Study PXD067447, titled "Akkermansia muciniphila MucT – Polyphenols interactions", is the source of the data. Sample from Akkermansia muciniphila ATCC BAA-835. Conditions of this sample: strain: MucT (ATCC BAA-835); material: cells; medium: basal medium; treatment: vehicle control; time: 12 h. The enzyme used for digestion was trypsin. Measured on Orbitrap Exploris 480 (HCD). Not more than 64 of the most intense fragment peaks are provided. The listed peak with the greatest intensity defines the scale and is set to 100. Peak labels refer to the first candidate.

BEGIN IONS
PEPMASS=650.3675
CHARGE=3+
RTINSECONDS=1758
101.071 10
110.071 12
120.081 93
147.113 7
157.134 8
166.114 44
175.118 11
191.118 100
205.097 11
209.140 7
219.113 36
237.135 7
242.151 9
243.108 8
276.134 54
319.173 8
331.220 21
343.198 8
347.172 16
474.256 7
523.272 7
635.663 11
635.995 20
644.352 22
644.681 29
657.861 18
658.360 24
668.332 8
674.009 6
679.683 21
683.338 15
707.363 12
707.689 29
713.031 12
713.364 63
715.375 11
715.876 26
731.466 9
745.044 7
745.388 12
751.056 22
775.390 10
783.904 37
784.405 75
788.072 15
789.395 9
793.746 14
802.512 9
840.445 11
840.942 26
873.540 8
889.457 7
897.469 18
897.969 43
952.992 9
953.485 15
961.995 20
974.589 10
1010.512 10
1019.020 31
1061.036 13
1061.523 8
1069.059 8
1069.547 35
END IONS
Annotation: 147.11 (y1) | 731.47 (y7) | 873.54 (y9) | 974.59 (y10) | 237.14 (b2) | 775.39 (b7) | 209.14 (a2) | 110.07 (H immonium)
Putative peptide: HVDHGKTSLTAAITSVLAK
Confidence: 75%